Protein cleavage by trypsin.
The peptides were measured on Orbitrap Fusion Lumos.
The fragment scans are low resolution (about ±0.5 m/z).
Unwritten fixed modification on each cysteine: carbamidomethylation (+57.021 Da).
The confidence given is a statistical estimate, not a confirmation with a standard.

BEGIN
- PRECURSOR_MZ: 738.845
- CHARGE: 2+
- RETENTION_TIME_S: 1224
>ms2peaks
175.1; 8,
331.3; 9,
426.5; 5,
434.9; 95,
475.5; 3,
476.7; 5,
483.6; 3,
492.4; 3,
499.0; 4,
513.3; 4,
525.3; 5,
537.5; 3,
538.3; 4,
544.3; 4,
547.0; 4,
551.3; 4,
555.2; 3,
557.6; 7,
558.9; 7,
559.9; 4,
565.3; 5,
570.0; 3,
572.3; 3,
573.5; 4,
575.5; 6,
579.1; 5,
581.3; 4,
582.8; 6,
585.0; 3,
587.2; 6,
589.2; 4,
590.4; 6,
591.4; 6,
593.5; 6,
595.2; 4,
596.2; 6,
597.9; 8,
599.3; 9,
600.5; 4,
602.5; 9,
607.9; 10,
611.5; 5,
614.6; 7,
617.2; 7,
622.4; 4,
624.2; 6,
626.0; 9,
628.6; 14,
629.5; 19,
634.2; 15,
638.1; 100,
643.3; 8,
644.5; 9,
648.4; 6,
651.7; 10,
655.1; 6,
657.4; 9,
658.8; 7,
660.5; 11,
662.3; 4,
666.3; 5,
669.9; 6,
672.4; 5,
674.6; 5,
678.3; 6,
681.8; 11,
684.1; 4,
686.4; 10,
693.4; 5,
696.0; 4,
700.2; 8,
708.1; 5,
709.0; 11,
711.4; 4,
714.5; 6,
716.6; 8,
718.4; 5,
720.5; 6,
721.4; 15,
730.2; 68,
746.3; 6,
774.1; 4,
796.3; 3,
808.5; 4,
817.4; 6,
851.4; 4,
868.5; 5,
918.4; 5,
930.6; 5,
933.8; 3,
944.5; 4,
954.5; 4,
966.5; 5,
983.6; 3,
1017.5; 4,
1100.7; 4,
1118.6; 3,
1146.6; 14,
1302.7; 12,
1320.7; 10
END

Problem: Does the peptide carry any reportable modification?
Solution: No reportable modification.

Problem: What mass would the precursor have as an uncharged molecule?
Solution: 1475.675 Da, found by subtracting 1.00728 from the m/z and multiplying the difference by 2.

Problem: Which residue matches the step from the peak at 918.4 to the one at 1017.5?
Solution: The peaks are 99.1 apart, matching valine (V) with residue mass 99.1.

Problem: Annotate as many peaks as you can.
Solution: 660.5 is y5, 868.5 is y7, 434.9 is y7++, 983.6 is y8, 1146.6 is y9, 602.5 is y10++, 638.1 is y11++, 746.3 is b7, 817.4 is b8, 918.4 is b9, 1017.5 is b10, 1302.7 is b12, 714.5 is y6-NH3, 966.5 is y8-NH3, 686.4 is y12-H2O++, 581.3 is a6, 331.3 is y2 or b4, 730.2 is parent-H2O++

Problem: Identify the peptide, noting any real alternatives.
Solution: SDAGYDHATVERR
Reliability: 99%

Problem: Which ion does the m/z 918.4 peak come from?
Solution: The peak at m/z 918.4 comes from b9, that is, the first 9 residues (SDAGYDHAT), charge 1+.